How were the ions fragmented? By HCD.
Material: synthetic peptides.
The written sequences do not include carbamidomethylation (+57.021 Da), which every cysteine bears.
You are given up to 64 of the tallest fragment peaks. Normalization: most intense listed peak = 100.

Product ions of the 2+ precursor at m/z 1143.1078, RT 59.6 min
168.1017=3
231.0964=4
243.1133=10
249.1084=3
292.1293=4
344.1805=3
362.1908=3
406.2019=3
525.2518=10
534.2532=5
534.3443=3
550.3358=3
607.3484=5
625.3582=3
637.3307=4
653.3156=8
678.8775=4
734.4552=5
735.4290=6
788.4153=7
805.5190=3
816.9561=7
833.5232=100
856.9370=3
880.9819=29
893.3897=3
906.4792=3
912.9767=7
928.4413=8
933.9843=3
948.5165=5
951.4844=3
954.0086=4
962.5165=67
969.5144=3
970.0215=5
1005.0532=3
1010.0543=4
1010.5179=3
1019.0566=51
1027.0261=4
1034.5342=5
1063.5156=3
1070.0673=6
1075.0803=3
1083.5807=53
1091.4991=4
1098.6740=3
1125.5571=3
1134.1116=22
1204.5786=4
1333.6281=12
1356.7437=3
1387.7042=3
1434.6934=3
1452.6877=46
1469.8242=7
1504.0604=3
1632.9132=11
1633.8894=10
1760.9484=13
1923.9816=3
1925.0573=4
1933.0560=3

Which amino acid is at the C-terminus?
T, threonine.

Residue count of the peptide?
20 residues in total.

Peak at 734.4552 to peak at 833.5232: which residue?
The difference is 99.0680, which corresponds to valine (V), residue mass 99.0684.

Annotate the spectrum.
b(8)+ = 833.5232 | b(17)++ = 962.5165 | b(19)++ = 1083.5807 | b(18)++ = 1019.0566 | y(12)+ = 1452.6877 | b(16)++ = 880.9819 | precursor-H2O++ = 1134.1116 | b(16)+ = 1760.9484 | b(15)+ = 1632.9132 | y(4)+ = 525.2518 | y(5)+ = 653.3156 | b(15)++ = 816.9561 | b(14)+ = 1469.8242 | b(14)++ = 735.4290 | b(7)+ = 734.4552 | int. ELYQ = 534.2532 | y(2)-H2O+ = 231.0964 | b(13)++ = 678.8775 | int. YQ = 292.1293 | b(17)-NH3++ = 954.0086 | b(18)-H2O++ = 1010.0543 | b(5)+ = 534.3443 | y(12)-H2O+ = 1434.6934 | y(2)+ = 249.1084 | b(11)+ = 1098.6740 | y(3)+ = 362.1908 | b(13)+ = 1356.7437 | b(19)-NH3++ = 1075.0803 | y(3)-H2O+ = 344.1805

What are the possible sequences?
ALVHLSLVPPAEELYQYLET
Match probability: 99%

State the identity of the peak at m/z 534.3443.
m/z 534.3443 is due to b(5)+, that is, the first 5 residues (ALVHL), charge 1+.

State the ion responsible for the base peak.
The ion b(8)+ accounts for m/z 833.5232: the first 8 residues (ALVHLSLV), charge 1+.